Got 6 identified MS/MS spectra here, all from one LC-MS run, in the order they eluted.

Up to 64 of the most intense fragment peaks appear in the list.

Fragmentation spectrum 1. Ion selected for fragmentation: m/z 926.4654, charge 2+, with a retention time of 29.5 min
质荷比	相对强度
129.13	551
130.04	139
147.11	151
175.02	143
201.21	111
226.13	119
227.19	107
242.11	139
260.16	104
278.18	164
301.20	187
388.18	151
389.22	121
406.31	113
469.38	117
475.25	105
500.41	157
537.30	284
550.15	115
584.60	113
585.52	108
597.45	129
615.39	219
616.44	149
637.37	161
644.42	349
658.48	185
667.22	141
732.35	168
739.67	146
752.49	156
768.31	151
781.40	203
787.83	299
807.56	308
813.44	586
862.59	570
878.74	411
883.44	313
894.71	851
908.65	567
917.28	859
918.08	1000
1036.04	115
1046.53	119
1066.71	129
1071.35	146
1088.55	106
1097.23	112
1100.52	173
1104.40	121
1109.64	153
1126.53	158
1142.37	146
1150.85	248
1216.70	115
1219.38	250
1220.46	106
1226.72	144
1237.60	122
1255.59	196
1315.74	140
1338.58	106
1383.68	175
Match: KPGWKETNFQVMQMK
Reliability: 99%
Competing matches: n/a
Modifications: none; Precursor mass error: -0.5 ppm; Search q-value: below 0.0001; Taxon: Mus musculus; Precursor neutral mass: 1850.916 Da; Residues the ladder does not order: G3-W4, T7-F9
Interpreted peaks:
* 129.13 = y_1-18
* 147.11 = y_1
* 226.13 = b_2
* 260.16 = y_2-18
* 278.18 = y_2
* 388.18 = y_3-18
* 406.31 = y_3
* 469.38 = b_4
* 537.30 = y_4
* 597.45 = b_5
* 658.48 = b_11^2
* 862.59 = y_14^2
* 917.28 = p-18^2
* 1088.55 = b_9
* 1126.53 = y_9
* 1216.70 = b_10
* 1237.60 = y_10-18
* 1255.59 = y_10
* 1315.74 = b_11
* 1383.68 = y_11

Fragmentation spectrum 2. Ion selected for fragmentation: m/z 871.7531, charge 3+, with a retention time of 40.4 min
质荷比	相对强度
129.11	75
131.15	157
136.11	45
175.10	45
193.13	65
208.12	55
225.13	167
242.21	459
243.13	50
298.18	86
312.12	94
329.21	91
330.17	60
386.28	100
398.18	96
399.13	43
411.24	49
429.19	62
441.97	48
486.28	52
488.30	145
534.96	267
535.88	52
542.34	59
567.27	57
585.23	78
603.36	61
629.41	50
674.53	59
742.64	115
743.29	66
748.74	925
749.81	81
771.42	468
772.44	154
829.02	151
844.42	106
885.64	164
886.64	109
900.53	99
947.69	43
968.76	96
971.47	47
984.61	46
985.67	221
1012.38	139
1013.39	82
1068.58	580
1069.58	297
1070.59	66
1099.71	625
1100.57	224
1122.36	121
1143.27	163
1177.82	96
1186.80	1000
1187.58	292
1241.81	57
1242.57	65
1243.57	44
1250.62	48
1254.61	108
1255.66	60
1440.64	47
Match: IQSSPMTVISEGEGEPAEPADNKAR
Reliability: 99%
Competing matches: n/a
Modifications: none; Precursor mass error: -0.5 ppm; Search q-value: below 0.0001; Taxon: Mus musculus; Precursor neutral mass: 2612.237 Da; Residues the ladder does not order: P5-M6, T7-V8, S10-E11, G12-E13, G14-E15, P19-A20, N22-A24
Interpreted peaks:
* 175.10 = y_1
* 225.13 = b_2-17
* 242.21 = b_2
* 312.12 = b_3-17
* 329.21 = b_3
* 386.28 = y_7^2
* 398.18 = b_4-18
* 486.28 = y_9^2
* 488.30 = y_4
* 534.96 = y_10^2
* 603.36 = y_5
* 771.42 = y_7
* 772.44 = y_7 13C
* 829.02 = y_16^2
* 844.42 = b_8
* 885.64 = y_17^2
* 900.53 = y_8
* 971.47 = y_9
* 985.67 = y_19^2
* 1068.58 = y_10
* 1069.58 = y_10 13C
* 1099.71 = y_21^2
* 1143.27 = y_22^2
* 1186.80 = y_23^2
* 1250.62 = y_24^2
* 1254.61 = y_12
* 1255.66 = y_12 13C
* 1440.64 = y_14

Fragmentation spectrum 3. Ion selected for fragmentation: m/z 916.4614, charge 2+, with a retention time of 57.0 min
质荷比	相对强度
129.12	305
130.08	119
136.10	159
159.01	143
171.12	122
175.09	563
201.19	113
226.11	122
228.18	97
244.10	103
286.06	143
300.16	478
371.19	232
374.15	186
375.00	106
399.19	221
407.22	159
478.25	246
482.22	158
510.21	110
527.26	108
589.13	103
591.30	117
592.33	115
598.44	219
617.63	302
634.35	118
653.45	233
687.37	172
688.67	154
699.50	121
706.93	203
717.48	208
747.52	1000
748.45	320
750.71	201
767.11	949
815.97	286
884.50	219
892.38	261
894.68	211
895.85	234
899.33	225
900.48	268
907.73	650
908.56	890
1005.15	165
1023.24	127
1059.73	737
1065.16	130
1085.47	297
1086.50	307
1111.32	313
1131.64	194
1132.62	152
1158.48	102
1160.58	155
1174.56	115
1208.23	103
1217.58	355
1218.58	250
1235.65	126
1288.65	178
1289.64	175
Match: LGEVQAGWEDLRATMR
Reliability: 99%
Competing matches: n/a
Modifications: none; Precursor mass error: +2.0 ppm; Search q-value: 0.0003; Taxon: Mus musculus; Precursor neutral mass: 1830.908 Da; Residues the ladder does not order: L1-G2, G7-D10, T14-M15
Interpreted peaks:
* 159.01 = imm. W
* 171.12 = b_2
* 175.09 = y_1
* 300.16 = b_3
* 371.19 = a_4
* 399.19 = b_4
* 407.22 = y_3
* 478.25 = y_4
* 510.21 = b_5-17
* 527.26 = b_5
* 598.44 = b_6
* 617.63 = y_10^2
* 634.35 = y_5
* 653.45 = y_11^2
* 717.48 = y_12^2
* 747.52 = y_6
* 748.45 = y_6 13C
* 767.11 = y_13^2
* 907.73 = p-18^2
* 1085.47 = b_10
* 1160.58 = y_9-17
* 1217.58 = y_10-17
* 1218.58 = y_10-17 13C
* 1288.65 = y_11-17
* 1289.64 = y_11-17 13C

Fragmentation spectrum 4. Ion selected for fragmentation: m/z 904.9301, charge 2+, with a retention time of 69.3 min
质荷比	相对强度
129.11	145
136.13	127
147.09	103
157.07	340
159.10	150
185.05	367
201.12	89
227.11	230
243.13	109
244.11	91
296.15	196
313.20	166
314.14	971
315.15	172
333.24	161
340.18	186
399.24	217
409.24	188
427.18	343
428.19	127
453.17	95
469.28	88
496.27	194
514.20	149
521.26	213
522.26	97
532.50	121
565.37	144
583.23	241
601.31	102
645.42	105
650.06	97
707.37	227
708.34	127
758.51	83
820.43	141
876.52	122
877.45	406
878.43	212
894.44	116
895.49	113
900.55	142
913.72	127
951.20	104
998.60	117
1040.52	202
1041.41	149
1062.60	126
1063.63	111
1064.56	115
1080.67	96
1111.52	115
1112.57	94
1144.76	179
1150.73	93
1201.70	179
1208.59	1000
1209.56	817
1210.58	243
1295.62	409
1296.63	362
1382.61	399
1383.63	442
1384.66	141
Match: SPELSSPAYGLGEGMWK
Reliability: 99%
Competing matches: n/a
Modifications: none; Precursor mass error: +0.3 ppm; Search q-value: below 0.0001; Taxon: Mus musculus; Precursor neutral mass: 1807.846 Da; Residues the ladder does not order: S1-P2, G12-E13, G14-M15
Interpreted peaks:
* 129.11 = y_1-18
* 136.13 = imm. Y
* 147.09 = y_1
* 157.07 = a_2
* 159.10 = imm. W
* 185.05 = b_2
* 296.15 = b_3-18
* 314.14 = b_3
* 333.24 = y_2
* 399.24 = a_4
* 409.24 = b_4-18
* 427.18 = b_4
* 428.19 = b_4 13C
* 496.27 = b_5-18
* 514.20 = b_5
* 521.26 = y_4
* 522.26 = y_4 13C
* 583.23 = b_6-18
* 601.31 = b_6
* 707.37 = y_6
* 708.34 = y_6 13C
* 820.43 = y_7
* 877.45 = y_8
* 878.43 = y_8 13C
* 1040.52 = y_9
* 1041.41 = y_9 13C
* 1111.52 = y_10
* 1112.57 = y_10 13C
* 1208.59 = y_11
* 1209.56 = y_11 13C
* 1295.62 = y_12
* 1296.63 = y_12 13C
* 1382.61 = y_13

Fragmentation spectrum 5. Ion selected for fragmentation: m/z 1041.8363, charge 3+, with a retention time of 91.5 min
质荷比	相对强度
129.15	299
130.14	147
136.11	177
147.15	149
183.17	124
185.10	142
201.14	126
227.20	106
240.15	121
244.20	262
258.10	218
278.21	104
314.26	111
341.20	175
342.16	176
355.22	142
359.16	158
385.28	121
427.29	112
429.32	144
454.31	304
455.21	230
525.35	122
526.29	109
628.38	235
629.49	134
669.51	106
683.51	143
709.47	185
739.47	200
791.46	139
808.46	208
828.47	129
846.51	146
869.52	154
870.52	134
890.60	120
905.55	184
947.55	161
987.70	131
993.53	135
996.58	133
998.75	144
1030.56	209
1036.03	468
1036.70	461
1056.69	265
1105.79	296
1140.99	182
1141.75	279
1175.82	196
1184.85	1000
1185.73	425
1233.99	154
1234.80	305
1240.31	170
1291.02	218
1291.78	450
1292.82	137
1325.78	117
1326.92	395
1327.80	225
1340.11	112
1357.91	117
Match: QETLANVSAVNYDFEEEFFRNTSTLAK
Reliability: 90%
Competing matches: n/a
Modifications: none; Precursor mass error: +1.2 ppm; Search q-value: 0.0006; Taxon: Mus musculus; Precursor neutral mass: 3122.487 Da; Residues the ladder does not order: Q1-E2, A5-A9, V10-F19, R20-A26
Interpreted peaks:
* 136.11 = imm. Y
* 147.15 = y_1
* 258.10 = b_2
* 314.26 = y_3-17
* 341.20 = b_3-18
* 359.16 = b_3
* 454.31 = b_4-18
* 525.35 = b_5-18
* 739.47 = b_7-17
* 890.60 = y_8
* 996.58 = b_10-17
* 1036.03 = p-18^3
* 1105.79 = y_18^2
* 1184.85 = y_10 or y_20^2
* 1326.92 = y_23^2

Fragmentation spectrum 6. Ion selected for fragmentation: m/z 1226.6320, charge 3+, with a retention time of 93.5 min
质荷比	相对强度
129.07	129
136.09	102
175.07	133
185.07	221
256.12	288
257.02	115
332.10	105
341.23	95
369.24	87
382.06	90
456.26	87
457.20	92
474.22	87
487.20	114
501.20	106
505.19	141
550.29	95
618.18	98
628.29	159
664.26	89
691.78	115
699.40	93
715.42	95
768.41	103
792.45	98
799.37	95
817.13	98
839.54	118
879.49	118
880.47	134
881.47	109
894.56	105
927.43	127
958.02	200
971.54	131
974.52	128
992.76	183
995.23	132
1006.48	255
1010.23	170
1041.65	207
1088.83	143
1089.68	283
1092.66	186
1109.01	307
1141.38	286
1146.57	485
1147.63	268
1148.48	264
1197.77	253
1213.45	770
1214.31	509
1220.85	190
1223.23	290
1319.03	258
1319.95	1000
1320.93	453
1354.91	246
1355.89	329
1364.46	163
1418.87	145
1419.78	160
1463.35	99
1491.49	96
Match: LAALSGGQGSGAAPDGPNERLVLAESLGPLSQNPFMR
Reliability: 90%
Competing matches: n/a
Modifications: none; Precursor mass error: +3.0 ppm; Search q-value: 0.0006; Taxon: Mus musculus; Precursor neutral mass: 3676.874 Da; Residues the ladder does not order: L1-A2, G6-S10, P14-D15, G16-V22, L23-L27, P34-M36
Interpreted peaks:
* 175.07 = y_1
* 185.07 = b_2
* 256.12 = b_3
* 369.24 = b_4
* 456.26 = b_5
* 550.29 = y_4
* 664.26 = y_5
* 792.45 = y_6
* 817.13 = b_19-18^2
* 879.49 = y_7
* 927.43 = y_26^3
* 974.52 = y_8-18
* 992.76 = y_8
* 1010.23 = b_22^2
* 1041.65 = b_13
* 1089.68 = y_9
* 1146.57 = y_10
* 1147.63 = y_10 13C
* 1213.45 = y_22^2
* 1220.85 = p-18^3
* 1354.91 = y_25^2
* 1418.87 = y_27^2

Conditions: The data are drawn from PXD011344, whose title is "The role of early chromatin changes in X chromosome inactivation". Biological source: Mus musculus. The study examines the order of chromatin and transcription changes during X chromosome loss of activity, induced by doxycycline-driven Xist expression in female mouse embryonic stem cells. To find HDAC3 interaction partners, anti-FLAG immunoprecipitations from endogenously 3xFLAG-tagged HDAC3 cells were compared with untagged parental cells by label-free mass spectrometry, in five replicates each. Sample conditions: strain: TX1072 female embryonic stem cell line or derived clone; material: embryonic stem cell nuclear extract; extract: anti-FLAG immunoprecipitation, on-bead digest. Proteolytic enzyme: trypsin. Measured on Orbitrap Fusion (HCD). Fragment m/z values are accurate only to about 0.5.